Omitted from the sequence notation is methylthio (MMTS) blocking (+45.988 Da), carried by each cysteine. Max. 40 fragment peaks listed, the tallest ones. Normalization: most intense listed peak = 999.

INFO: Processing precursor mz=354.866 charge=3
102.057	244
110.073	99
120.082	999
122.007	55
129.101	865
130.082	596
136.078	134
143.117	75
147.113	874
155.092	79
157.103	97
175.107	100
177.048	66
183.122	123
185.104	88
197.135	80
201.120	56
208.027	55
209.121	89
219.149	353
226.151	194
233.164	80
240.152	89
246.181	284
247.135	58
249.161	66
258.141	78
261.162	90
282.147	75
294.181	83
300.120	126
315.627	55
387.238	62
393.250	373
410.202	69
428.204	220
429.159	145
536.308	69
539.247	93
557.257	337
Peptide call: KPSDEIFVK
ID confidence: very high
Runners-up: none found
Modified residues: none
Calculated monoisotopic mass: 1061.5757 Da
Intensity explained: 56%
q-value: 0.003
Order not shown by the fragments: K1-E5
Peak assignments: 120.082 is imm(F), 147.113 is y1, 129.101 is y1-H2O, 393.250 is y3, 557.257 is b5, 246.181 is y2, 429.159 is PSDE internal, 300.120 is PSD internal, 539.247 is b5-H2O, 261.162 is IF internal, 233.164 is IF-CO internal, 410.202 is b4-H2O

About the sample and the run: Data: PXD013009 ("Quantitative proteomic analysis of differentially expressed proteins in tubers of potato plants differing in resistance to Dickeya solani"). The sample was sourced from Solanum tuberosum. Conditions of this sample: material: tuber tissue. Proteins were cut into peptides with trypsin. Acquisition instrument: Q Exactive.